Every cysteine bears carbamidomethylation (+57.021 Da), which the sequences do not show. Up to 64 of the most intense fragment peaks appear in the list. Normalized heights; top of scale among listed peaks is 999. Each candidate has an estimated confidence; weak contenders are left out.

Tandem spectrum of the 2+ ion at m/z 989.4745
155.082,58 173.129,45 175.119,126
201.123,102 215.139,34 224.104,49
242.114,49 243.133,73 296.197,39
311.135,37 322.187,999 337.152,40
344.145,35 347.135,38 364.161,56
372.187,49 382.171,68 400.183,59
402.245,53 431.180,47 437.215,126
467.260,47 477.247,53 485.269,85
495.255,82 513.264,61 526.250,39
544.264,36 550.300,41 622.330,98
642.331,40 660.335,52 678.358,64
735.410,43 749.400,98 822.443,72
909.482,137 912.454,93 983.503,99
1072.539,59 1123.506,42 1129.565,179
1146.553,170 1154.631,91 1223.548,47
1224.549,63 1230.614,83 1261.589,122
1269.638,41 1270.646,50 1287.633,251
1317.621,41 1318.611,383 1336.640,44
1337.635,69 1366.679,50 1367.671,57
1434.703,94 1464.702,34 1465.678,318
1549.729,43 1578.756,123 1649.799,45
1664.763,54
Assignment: LSLDDFGTGYSSLGYLNR
Match probability: 90%
Could also be: none
Formula: C88H132N22O30; Theoretical neutral mass: 1976.9480 Da; Error: -6.8 ppm; Share of listed intensity explained: 27%; Bonds covered: 14 of 17; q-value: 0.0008
Assignments:
ion	m/z
a2	173.129
y1	175.119
b2	201.123
b3-H2O	296.197
internal LDD	344.145
y3	402.245
internal SLDD	431.180
b5-H2O	526.250
b5	544.264
y5	622.330
y6	735.410
y7	822.443
y8	909.482
y9	1072.539
y10	1129.565
y11	1230.614
y12	1287.633
y13	1434.703
y14	1549.729
y15	1664.763

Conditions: Source species: Methylocystis hydrogenophila. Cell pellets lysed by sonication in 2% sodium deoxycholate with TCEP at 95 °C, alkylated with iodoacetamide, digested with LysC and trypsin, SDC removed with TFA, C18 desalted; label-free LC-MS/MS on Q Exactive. Sample details: strain: SC2; material: cells. Digestion: trypsin. MS instrument: Q Exactive.